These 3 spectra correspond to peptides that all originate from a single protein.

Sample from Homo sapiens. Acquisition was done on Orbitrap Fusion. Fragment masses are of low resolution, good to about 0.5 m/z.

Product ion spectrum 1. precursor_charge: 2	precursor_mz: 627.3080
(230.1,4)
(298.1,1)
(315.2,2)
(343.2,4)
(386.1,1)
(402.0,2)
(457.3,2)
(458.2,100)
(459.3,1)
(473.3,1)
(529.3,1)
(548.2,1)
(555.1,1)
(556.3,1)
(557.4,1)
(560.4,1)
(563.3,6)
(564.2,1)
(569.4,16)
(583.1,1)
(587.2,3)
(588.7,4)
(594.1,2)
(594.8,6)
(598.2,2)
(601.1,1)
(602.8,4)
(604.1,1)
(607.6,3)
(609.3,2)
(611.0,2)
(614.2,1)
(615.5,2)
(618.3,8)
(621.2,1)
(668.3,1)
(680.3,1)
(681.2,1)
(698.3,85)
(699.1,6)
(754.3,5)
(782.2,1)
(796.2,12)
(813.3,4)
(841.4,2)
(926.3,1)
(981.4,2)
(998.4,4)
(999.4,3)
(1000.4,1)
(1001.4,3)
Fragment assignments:
796.2  y7
343.2  b1 +(tmt)-L
458.2  b2 +D
754.3  b5 +PAQ
841.4  b6 +S
698.3  y7-H3PO4
813.3  y8-H3PO4
981.4  b8-H3PO4
598.2  a4
618.3  parent-H2O++
459.3  b2 M+1
Top candidate: (tmt)-LDPAQSAS(ph)R
Match confidence: good
Also possible: (tmt)-LDPAQS(ph)ASR [speculative]

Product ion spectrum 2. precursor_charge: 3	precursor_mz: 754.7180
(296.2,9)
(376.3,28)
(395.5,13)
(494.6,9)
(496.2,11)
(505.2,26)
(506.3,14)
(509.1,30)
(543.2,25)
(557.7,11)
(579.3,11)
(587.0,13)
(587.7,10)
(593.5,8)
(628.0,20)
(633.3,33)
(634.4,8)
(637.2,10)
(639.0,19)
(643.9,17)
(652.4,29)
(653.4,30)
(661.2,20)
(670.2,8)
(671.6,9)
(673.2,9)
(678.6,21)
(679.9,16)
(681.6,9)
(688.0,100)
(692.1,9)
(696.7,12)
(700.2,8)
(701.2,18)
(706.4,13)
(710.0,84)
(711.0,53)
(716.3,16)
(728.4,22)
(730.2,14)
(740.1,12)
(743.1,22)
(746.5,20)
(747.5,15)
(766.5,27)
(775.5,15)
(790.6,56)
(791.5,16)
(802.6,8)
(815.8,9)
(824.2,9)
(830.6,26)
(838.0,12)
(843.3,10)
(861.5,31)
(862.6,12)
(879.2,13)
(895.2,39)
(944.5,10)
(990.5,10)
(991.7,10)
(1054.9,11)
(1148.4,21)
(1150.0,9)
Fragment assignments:
376.3  y1 +K(tmt)
505.2  y2 +E
633.3  y3 +Q
746.5  y4 +L
861.5  y5 +D
990.5  y6 +E
1148.4  y8 +SA
688.0  y10++ +PE
557.7  b7++
728.4  y4-H2O
653.4  b4-H3PO4
652.4  b10-H3PO4++
710.0  b11-H3PO4++
766.5  b12-H3PO4++
830.6  b13-H3PO4++
895.2  b14-H3PO4++
790.6  b5-H3PO4 or y12-H3PO4++
634.4  y3 M+1
862.6  y5 M+1
Top candidate: (tmt)-LIQS(ph)HPESAEDLQEK(tmt)
Match confidence: good
Also possible: none in contention

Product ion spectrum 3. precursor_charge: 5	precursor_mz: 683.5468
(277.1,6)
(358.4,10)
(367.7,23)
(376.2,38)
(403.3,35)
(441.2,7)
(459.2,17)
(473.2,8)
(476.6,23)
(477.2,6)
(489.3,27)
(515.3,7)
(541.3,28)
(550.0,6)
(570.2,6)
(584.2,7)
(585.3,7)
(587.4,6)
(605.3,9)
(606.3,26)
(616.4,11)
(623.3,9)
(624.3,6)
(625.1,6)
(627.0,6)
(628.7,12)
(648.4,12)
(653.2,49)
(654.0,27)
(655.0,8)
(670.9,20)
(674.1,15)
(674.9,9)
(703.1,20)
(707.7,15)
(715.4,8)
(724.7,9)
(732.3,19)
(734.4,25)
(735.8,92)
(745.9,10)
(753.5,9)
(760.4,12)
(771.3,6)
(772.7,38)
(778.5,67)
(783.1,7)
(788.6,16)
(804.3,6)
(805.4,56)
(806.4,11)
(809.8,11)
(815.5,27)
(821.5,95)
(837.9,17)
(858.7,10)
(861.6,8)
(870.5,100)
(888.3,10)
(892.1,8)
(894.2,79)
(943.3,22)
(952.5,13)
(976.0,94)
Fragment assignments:
376.2  y1 +K(tmt)
489.3  y2 +I
715.4  y4 +PE
735.8  y17+++
778.5  y18+++ +Q
870.5  y20+++ +FE
894.2  y21+++ +A
459.2  b3 +(tmt)-AGT
606.3  b4 +F
734.4  b5 +Q
805.4  b6 +A
403.3  b6++
952.5  b7 +F
892.1  b14++
976.0  b24+++
441.2  b3-H2O
821.5  y19+++ or b20+++
806.4  b6 M+1
Top candidate: (tmt)-AGTFQAFEQFGQQLLAHGHYAS(ph)PEIK(tmt)
Match confidence: firm
Also possible: none in contention

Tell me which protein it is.
Spectrin alpha chain, non-erythrocytic 1 (SPTAN1, Q13813).